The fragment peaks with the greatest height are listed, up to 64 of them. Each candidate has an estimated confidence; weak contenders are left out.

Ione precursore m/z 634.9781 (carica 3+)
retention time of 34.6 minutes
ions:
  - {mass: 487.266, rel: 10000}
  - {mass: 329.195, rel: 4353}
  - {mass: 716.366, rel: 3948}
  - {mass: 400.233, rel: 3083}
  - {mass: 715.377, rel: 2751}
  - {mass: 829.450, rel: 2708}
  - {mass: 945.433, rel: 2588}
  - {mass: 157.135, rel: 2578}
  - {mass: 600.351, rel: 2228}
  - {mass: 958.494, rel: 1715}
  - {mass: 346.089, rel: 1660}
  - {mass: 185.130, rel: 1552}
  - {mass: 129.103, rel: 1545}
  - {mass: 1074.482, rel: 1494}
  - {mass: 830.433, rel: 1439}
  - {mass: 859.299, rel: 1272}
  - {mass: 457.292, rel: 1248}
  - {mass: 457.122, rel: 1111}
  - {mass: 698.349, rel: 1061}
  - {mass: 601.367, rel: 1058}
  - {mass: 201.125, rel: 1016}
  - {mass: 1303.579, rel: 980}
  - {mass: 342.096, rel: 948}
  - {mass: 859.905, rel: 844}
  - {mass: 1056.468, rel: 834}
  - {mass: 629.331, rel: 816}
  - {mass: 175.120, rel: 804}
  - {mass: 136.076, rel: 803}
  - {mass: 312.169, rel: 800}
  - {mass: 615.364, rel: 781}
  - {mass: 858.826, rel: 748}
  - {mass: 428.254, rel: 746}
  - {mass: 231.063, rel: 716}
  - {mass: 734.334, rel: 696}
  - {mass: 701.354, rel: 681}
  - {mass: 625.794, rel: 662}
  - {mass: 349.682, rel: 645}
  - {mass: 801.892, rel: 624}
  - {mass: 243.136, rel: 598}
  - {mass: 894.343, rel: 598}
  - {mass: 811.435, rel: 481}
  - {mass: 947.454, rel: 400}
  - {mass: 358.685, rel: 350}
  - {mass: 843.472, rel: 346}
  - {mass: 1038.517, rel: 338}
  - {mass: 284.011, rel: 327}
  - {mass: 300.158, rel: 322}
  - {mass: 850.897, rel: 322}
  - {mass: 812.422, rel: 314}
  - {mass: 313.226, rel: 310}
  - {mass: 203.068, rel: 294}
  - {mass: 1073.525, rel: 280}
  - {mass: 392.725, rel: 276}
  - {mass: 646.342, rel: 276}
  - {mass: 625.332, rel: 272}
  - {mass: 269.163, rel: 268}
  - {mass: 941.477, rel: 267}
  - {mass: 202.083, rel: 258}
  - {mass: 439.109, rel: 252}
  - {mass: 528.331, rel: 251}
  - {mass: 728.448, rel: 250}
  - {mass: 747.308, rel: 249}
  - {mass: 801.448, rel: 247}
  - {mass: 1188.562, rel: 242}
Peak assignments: [(157.135, "AL-CO internal"), (175.120, "y1"), (185.130, "AL internal"), (201.125, "SL internal"), (202.083, "SN internal"), (203.068, "DS internal"), (231.063, "N[Deamidated]D internal"), (243.136, "LE internal"), (300.158, "ALD internal"), (312.169, "y3-NH3"), (313.226, "b3"), (329.195, "y3"), (346.089, "N[Deamidated]DD internal"), (349.682, "b7-H2O++"), (358.685, "b7++"), (400.233, "y4"), (428.254, "b4"), (487.266, "y5"), (600.351, "y6"), (629.331, "b6"), (698.349, "b7-H2O"), (715.377, "y7"), (716.366, "b7"), (801.448, "a8"), (811.435, "b8-H2O"), (812.422, "b8-NH3"), (829.450, "b8"), (941.477, "b9-NH3"), (945.433, "y9"), (958.494, "b9"), (1056.468, "y10-H2O"), (1073.525, "b10"), (1074.482, "y10"), (1188.562, "b11"), (1303.579, "b12")]
Ranked matches: {"KALDSNSLEN[Deamidated]DDLSAPGR": 0.99}
Chemical formula: C77H127N23O33; Monoisotopic mass: 1901.8967 Da; Bond coverage: 13 of 17; From protein: Leucine-rich repeat flightless-interacting protein 1 (LRRFIP1, Q32MZ4); Location: 762-779; Observed mass: 1901.912 Da

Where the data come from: Organism(s): Homo sapiens. Proteins were proteolysed with trypsin. Fragmentation mode: HCD.